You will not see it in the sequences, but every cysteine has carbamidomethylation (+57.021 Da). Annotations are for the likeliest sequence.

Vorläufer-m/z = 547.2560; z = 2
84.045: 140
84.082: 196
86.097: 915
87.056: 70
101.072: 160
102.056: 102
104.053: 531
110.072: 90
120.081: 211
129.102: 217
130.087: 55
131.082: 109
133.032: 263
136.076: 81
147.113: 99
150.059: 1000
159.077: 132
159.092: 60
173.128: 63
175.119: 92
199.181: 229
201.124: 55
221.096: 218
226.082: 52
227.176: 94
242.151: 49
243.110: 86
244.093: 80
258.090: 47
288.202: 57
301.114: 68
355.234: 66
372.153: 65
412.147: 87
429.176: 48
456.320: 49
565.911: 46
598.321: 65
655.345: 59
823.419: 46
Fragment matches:
m/z 84.05: imm(E-H2O)
m/z 86.10: imm(L/I)
m/z 87.06: imm(N)
m/z 101.07: imm(Q)
m/z 102.06: imm(E)
m/z 104.05: imm(M)
m/z 131.08: SA-CO internal
m/z 150.06: y1
m/z 159.08: SA internal
m/z 199.18: a2
m/z 221.10: y2
m/z 226.08: NE-H2O internal
m/z 227.18: b2
m/z 242.15: IQ internal
m/z 243.11: QN internal
m/z 244.09: NE internal
m/z 301.11: NEG internal
m/z 355.23: b3
m/z 372.15: QNE internal
m/z 429.18: QNEG internal
m/z 598.32: b5
m/z 655.35: b6
First choice: IIQNEGMSAM
Estimated probability: 0.99
Mods: none
Theoretical neutral mass: 1092.4944 Da
Explained intensity: 70%
Bonds covered: 6 of 9
Cleavage: one end was not made by the enzyme

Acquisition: Protease for the digest: trypsin. These are HCD spectra.